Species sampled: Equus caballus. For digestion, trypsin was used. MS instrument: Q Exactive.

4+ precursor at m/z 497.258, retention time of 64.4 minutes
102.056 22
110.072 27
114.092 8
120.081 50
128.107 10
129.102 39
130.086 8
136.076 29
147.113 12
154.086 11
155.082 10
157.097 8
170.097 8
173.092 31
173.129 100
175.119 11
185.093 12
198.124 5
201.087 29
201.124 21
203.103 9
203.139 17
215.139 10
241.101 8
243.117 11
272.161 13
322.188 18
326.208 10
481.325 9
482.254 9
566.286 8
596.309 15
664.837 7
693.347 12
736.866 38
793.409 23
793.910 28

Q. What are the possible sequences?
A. SLAELSGHLDRQVEEFR 99%

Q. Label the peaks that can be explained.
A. E immonium = 102.056; H immonium = 110.072; F immonium = 120.081; int. AE-CO = 173.092; a(2)+ = 173.129; y(1)+ = 175.119; int. AE = 201.087; b(2)+ = 201.124; b(3)+ = 272.161; y(2)+ = 322.188; y(7)++ = 482.254; y(9)++ = 596.309; y(10)++ = 664.837; y(11)++ = 693.347; y(12)++ = 736.866; y(13)++ = 793.409; y(13)++ iso1 = 793.910